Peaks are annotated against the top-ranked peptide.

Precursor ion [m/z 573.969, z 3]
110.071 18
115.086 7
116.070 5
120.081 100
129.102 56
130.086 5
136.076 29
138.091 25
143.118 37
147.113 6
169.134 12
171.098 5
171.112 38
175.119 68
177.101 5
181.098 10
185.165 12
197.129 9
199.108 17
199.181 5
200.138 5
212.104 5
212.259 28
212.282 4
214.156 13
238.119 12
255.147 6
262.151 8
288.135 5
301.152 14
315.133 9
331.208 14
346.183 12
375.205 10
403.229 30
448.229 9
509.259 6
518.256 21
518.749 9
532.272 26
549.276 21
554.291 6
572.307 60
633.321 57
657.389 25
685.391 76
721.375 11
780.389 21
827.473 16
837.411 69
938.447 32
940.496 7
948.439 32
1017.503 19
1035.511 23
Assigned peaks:
ion	m/z
y1	175.119
y3	403.229
y4	532.272
y5	633.321
y6	780.389
y7	837.411
y8	938.447
y9	1035.511
y9^2	518.256
b3	301.152
b6	572.307
b7	685.391
b10	940.496
y9-H2O	1017.503
y9-H2O^2	509.259
b4-NH3^2	199.108
b6-H2O	554.291
a7	657.389
internal GI-CO	143.118
internal GI	171.112
immonium F	120.081
Peptide candidates:
1. KGDITGIPTGFTELDR	firm
Modified residues: none
Molecular formula: C75H122N20O26
Monoisotopic mass: 1718.8839 Da
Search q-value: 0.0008
Order not shown by the fragments: K1-D3, I4-G6, L14-D15

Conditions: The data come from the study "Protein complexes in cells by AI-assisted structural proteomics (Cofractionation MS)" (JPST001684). The analysed material came from Bacillus subtilis subsp. subtilis str. 168. Digestion protease: trypsin. The data come from Q Exactive.